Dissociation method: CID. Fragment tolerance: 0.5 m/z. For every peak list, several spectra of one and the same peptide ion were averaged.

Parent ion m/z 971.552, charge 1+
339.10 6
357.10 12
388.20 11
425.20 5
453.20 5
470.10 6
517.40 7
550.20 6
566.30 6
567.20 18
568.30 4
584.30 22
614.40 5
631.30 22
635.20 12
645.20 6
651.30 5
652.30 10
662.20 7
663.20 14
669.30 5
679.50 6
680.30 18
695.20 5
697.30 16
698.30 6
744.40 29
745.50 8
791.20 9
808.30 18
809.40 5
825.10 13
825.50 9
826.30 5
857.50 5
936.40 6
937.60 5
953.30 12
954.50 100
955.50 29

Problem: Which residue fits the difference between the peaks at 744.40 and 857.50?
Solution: The gap equals 113.10 and corresponds to leucine or isoleucine (L/I), which has a residue mass of 113.08.

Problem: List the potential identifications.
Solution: NILNELQK
ID confidence: near certain, 99%

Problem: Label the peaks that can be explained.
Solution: precursor-NH3 (954.50) | y6 (744.40) | y5 (631.30) | b5 (584.30) | b6 (697.30) | y3 (388.20) | b7 (825.50) | y6+i (745.50) | b6+i (698.30) | b5-H2O (566.30) | y7 (857.50)

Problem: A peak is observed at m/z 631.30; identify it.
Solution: The peak at m/z 631.30 comes from y5, that is, the last 5 residues (NELQK), charge 1+.

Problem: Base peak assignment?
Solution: The signal at m/z 954.50 is annotated precursor-NH3: the whole peptide after loss of ammonia.

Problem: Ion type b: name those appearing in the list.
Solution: b5, b6 and b7.

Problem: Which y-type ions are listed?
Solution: y3, y5, y6 and y7.